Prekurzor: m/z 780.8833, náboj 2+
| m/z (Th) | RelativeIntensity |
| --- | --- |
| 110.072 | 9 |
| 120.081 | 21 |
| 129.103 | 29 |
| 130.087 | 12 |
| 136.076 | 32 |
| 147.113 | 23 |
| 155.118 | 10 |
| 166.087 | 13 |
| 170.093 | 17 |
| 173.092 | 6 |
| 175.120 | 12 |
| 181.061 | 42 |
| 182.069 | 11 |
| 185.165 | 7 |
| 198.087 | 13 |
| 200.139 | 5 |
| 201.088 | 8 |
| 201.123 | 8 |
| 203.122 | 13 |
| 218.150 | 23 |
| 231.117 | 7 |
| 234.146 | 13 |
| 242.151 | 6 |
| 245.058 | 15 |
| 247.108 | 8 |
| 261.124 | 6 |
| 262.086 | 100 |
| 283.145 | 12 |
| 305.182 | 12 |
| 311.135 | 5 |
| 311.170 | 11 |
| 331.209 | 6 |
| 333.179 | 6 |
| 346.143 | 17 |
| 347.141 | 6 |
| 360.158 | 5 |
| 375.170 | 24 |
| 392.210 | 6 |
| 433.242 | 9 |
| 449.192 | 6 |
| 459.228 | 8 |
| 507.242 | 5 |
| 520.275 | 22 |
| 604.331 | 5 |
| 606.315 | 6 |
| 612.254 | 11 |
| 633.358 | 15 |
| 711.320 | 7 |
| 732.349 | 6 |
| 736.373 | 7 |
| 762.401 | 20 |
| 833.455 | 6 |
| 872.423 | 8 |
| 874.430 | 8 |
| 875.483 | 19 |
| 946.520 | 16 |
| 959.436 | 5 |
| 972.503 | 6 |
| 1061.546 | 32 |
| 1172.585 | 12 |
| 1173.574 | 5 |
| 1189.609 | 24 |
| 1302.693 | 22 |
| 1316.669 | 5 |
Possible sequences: {"VMDLMVHMATVDAK": "99%"}
Molecular formula: C66H113N17O20S3 | Share of listed intensity explained: 20% | Bonds covered: 8 of 13 | Precursor neutral mass: 1559.752 Da
Fragment annotation:
H immonium	110.072
y1-H2O	129.103
y1-NH3	130.087
y1	147.113
y2-H2O	200.139
y2-NH3	201.123
a2	203.122
y2	218.150
b2	231.117
y3	333.179
b3	346.143
b4	459.228
y6	604.331
y8	872.423

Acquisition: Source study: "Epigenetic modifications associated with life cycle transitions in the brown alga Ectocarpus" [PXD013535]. In terms of species, the sample is from Ectocarpus siliculosus. Conditions of this sample: strain: Ec32; material: histones from isolated nuclei; extract: acid-extracted histones, SDS-PAGE gel band, protease digest. For digestion, trypsin was used. Data were collected with HCD fragmentation on Q Exactive HF-X.